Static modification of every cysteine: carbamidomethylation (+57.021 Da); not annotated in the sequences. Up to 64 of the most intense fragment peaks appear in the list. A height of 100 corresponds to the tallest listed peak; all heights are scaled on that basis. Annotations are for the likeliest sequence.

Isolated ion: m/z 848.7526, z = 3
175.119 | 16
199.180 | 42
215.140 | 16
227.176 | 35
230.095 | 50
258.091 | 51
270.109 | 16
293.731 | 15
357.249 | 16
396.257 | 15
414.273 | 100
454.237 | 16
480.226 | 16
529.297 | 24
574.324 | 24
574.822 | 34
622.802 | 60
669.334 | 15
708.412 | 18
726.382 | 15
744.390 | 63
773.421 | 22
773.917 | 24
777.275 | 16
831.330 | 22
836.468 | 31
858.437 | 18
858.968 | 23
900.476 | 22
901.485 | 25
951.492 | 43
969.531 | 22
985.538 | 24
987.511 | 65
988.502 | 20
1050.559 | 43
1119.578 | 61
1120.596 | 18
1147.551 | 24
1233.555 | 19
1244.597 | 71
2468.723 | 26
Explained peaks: 357.249 = y3, 414.273 = y4, 529.297 = y5, 744.390 = y7, 900.476 = y9, 987.511 = y10, 1147.551 = y11, 1244.597 = y12, 622.802 = y12++, 227.176 = b2, 708.412 = b7, 836.468 = b8, 951.492 = b9, 1050.559 = b10, 726.382 = y7-H2O, 1119.578 = b11-H2O, 199.180 = a2, 230.095 = int(PC-CO), 258.091 = int(PC), 270.109 = int(DGP), 901.485 = y9 M+1
Potential peptides:
1) LLSVSAHQDVSYPCSGVSQDGPLK | 99%
Modifications: only the fixed ones
Chemical formula: C109H174N30O38S
Mass error: +1.3 ppm
Bonds covered: 13 of 23
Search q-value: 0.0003

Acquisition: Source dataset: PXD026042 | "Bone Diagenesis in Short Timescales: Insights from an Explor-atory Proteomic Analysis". Organism(s): Rattus rattus. Exploratory bottom-up proteomics of rat limb bones to see how post-mortem conditions affect bone protein decay over short forensic timescales. Whole carcasses and excised fleshed limbs were exposed on a plastic surface, and defleshed bones were buried in soil. Samples were retrieved at intervals over 28 weeks, with 0-week controls. Recorded for this sample: material: limb bone; extract: acid-insoluble guanidine hydrochloride extract. Digestion enzyme: trypsin. Run on Q Exactive HF.